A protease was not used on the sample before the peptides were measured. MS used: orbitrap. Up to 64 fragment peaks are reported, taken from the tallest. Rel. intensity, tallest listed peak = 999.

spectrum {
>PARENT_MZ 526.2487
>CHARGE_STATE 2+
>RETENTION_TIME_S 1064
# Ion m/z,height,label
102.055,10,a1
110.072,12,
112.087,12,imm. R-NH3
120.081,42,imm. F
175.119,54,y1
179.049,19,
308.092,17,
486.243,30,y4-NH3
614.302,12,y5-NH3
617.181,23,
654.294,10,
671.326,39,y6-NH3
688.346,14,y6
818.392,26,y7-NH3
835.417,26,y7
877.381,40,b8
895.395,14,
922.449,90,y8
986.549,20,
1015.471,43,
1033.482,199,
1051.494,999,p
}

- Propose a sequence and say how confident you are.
  ESFGQGRDR - 99%

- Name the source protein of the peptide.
  TBC domain-containing protein kinase-like protein (TBCK, Q8TEA7), residues 364 to 372.

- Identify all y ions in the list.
  y1, y6, y7 and y8.